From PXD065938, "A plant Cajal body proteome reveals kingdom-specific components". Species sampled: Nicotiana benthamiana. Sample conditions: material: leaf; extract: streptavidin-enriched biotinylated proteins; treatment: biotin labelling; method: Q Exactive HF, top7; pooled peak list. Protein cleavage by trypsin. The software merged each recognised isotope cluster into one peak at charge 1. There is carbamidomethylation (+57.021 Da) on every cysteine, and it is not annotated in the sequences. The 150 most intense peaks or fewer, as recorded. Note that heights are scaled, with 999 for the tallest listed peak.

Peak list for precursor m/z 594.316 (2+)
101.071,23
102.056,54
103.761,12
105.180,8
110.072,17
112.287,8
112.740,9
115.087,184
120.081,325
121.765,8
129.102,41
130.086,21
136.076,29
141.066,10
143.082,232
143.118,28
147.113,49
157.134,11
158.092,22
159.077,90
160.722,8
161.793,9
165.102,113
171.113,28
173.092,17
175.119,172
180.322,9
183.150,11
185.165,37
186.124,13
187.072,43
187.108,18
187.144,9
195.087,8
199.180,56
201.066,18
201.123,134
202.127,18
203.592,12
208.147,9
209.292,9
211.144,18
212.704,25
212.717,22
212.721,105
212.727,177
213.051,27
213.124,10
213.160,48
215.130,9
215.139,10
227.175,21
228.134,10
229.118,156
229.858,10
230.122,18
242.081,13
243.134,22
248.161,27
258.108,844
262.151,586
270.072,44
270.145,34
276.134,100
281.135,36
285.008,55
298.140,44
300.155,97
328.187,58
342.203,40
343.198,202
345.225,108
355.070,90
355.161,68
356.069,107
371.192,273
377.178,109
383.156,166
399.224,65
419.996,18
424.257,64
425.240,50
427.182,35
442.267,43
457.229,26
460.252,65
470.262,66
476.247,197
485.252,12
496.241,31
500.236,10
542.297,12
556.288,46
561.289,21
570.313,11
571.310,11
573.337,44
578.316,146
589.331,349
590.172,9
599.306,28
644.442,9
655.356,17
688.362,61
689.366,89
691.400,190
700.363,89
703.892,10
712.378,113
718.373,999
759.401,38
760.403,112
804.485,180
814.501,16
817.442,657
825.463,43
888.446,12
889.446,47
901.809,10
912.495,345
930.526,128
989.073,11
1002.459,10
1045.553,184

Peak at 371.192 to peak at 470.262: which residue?
For a gap of 99.070, the match is valine (V), with residue mass 99.068.

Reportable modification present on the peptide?
The answer is no.

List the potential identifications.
{"AADLVELVDSR": "firm"}

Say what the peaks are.
immonium E = 102.056, a2 = 115.087, b2 = 143.082, y1-NH3 = 158.092, int. AD-CO = 159.077, y1 = 175.119, int. LV-CO = 185.165, int. AD = 187.072, int. DL-CO = 201.123, int. DL-CO isotope = 202.127, int. LV = 213.160, int. EL-CO = 215.139, int. DL = 229.118, int. DL isotope = 230.122, int. EL = 243.134, b3 = 258.108, y2 = 262.151, int. ADL = 300.155, int. DLV = 328.187, int. LVE = 342.203, a4 = 343.198, b4 = 371.192, y3 = 377.178, int. ADLV = 399.224, a5 = 442.267, int. DLVE = 457.229, b5 = 470.262, y4 = 476.247, a6 = 571.310, y5 = 589.331, b6 = 599.306, y6-H2O = 700.363, y6 = 718.373, y7 = 817.442, y8 = 930.526, y9 = 1045.553

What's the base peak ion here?
Ion y6 is the peak at m/z 718.373: the last 6 residues (ELVDSR), charge 1+.

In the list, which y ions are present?
y1, y2, y3, y4, y5, y6, y7, y8 and y9.

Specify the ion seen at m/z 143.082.
The peak at m/z 143.082 is the ion b2, which here means the first 2 residues (AA), charge 1+.

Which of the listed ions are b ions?
b2, b3, b4, b5 and b6.